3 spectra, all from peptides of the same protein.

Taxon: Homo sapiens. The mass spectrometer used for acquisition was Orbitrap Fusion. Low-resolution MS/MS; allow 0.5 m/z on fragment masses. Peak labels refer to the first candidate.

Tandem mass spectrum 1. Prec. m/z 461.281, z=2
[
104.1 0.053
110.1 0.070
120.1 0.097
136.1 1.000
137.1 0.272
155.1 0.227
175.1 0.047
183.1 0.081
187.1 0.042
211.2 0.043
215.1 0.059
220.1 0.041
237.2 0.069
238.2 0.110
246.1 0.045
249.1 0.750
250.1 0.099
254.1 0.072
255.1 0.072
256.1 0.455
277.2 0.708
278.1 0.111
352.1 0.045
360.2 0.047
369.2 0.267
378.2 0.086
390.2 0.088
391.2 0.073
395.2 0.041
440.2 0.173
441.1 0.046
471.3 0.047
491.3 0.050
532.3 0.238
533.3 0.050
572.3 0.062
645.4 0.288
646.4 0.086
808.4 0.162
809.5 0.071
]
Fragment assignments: 155.1 [y1 +K(+8.01)], 256.1 [y2 +T], 369.2 [y3 +L], 532.3 [y4 +Y], 645.4 [y5 +L], 808.4 [y6 +Y], 277.2 [b2 +IY], 390.2 [b3 +L], 238.2 [y2-H2O], 352.1 [y3-NH3], 249.1 [a2], 136.1 [imm(Y)], 533.3 [y4 isotope], 646.4 [y5 isotope], 809.5 [y6 isotope]
Top candidate: IYLYLTK(+8.01) (prob. 99%)

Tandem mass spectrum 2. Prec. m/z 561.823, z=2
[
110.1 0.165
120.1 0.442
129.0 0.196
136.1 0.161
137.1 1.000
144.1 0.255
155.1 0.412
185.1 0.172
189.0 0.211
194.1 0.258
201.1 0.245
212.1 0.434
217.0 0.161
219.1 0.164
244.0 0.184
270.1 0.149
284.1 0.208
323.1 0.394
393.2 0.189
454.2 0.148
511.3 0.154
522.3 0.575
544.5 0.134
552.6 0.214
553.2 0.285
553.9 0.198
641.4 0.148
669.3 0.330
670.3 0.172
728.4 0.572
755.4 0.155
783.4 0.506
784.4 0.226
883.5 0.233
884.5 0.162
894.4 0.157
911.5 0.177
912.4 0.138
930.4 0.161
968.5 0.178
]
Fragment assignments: 155.1 [y1 +K(+8.01)], 212.1 [y2 +G], 454.2 [y4 +NQ], 393.2 [b3 +R(+10.01)LL], 522.3 [b4 +E], 669.3 [b5 +F], 783.4 [b6 +N], 911.5 [b7 +Q], 968.5 [b8 +G], 137.1 [y1-H2O], 194.1 [y2-H2O], 323.1 [y3-NH3], 894.4 [b7-NH3], 641.4 [a5], 755.4 [a6], 883.5 [a7], 120.1 [imm(F)], 670.3 [b5 isotope], 784.4 [b6 isotope]
Top candidate: R(+10.01)LLEFNQGK(+8.01) (prob. 99%)

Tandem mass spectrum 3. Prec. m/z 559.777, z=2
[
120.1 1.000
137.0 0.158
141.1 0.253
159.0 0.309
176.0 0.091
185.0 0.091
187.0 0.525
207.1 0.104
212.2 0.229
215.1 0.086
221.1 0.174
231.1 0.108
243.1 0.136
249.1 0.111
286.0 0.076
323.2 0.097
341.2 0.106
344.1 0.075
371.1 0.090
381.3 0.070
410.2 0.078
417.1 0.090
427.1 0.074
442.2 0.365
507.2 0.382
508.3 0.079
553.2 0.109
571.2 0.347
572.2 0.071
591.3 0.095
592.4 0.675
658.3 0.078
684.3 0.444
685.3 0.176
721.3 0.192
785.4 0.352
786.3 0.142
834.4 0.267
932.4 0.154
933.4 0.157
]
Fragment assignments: 212.2 [y2 +GK(+8.01)], 341.2 [y3 +E], 442.2 [y4 +T], 571.2 [y5 +E], 286.0 [y5++], 684.3 [y6 +I], 785.4 [y7 +T], 932.4 [y8 +F], 187.0 [b2 +GE], 137.0 [y1-H2O], 323.2 [y3-H2O], 553.2 [y5-H2O], 417.1 [b4-H2O], 159.0 [a2], 120.1 [imm(F)], 572.2 [y5 isotope], 685.3 [y6 isotope], 786.3 [y7 isotope]
Top candidate: GEFTIETEGK(+8.01) (prob. 99%)

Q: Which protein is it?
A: Glycine--tRNA ligase (GARS1, P41250).

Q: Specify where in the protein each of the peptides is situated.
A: RLLEFNQGK (310-318), IYLYLTK (413-419), GEFTIETEGK (538-547).

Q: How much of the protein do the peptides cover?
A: 4% of the protein: 26 of 739 residues.